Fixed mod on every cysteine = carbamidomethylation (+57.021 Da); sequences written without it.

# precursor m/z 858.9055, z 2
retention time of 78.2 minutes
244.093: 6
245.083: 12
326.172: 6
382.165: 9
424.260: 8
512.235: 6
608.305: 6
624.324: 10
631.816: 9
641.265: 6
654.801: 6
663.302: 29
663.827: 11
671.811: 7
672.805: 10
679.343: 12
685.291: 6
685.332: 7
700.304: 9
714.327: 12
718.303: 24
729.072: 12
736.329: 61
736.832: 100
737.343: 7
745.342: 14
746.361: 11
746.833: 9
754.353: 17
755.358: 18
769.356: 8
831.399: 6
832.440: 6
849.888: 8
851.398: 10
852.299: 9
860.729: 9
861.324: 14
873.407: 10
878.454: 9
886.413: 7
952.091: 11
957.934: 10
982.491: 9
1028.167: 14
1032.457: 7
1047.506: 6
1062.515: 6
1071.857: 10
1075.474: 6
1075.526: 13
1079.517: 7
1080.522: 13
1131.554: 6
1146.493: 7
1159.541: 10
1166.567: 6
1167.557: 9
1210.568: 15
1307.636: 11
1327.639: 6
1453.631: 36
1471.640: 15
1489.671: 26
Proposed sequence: NIPVEADEIETLMNE
P(correct): 0.90
Could also be: none
Modifications: none | Calculated mass: 1715.7924 Da | Precursor error: +2.4 ppm | Explained intensity: 25% | Source protein: Xaa-Pro aminopeptidase (SAMN05444388_109128, A0A1M5S5B0) | Taxon: Flavobacterium johnsoniae
Fragment assignments: 736.329 is y6 | 1489.671 is y13 | 718.303 is y6-H2O | 1471.640 is y13-H2O | 1307.636 is b12-NH3 | 624.324 is b6 | 424.260 is b4 | 849.888 is prec-H2O 2+ | 1146.493 is y10-H2O | 512.235 is internal PVEAD | 244.093 is y2-H2O | 326.172 is internal PVE | 831.399 is y7-H2O | 1075.474 is y9-H2O

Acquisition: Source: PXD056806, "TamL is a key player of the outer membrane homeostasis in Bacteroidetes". Species sampled: Flavobacterium johnsoniae. Experimental condition: medium: CYE medium. Proteins were proteolysed with trypsin. Mass spectrometer: timsTOF Pro.